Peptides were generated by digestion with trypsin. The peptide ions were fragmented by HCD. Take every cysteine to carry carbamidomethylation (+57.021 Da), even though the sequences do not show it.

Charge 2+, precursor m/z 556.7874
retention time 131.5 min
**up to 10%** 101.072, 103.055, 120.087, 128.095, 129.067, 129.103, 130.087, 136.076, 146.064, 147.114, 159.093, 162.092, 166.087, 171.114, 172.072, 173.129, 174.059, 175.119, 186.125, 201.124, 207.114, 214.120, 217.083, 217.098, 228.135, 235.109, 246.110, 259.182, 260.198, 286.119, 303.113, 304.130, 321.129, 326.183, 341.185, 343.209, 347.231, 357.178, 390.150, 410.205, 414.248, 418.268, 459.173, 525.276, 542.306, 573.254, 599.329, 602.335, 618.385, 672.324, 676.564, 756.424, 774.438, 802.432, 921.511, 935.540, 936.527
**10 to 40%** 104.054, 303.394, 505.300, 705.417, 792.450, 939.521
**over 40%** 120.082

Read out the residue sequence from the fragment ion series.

Since the precursor at m/z 556.7874 has charge 2+, its neutral mass is 1111.560 Da.

y series, C-terminal residue first, counted from water plus a proton (19.018):
y1 147.114: +128.096 = K
y2 260.198: +113.084 = L/I
y3 347.231: +87.033 = S
y4 418.268: +71.037 = A
y5 505.300: +87.032 = S
y6 618.385: +113.085 = L/I
y7 705.417: +87.032 = S
y8 792.450: +87.033 = S
y9 939.521: +147.071 = F
Between the last y ion and the whole peptide (MH+): 173.05 = M with the terminal +42.01

b-ion series, N-terminus onward, starting at 1.007 (a proton):
b1 174.059: +173.052 = M with the terminal +42.01
b2 321.129: +147.070 = F

The peptide assignment is [+42.0106]-MFSSISASLK, for which the calculated mass is 1111.558 Da. The mass differences alone cannot distinguish L from I.

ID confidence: near certain, 99%
Interpreted peaks:
ion	m/z
M immonium	104.05
F immonium	120.08
y1-H2O	129.10
y1-NH3	130.09
a1	146.06
y1	147.11
SI-CO internal	173.13
b1	174.06
SI internal	201.12
FS-CO internal	207.11
FS-H2O internal	217.10
FS internal	235.11
SAS internal	246.11
y2	260.20
b2	321.13
y3	347.23
b3-H2O	390.15
y4	418.27
y5	505.30
y6	618.39
y7	705.42
y8-H2O	774.44
y8	792.45
y9-H2O	921.51
y9	939.52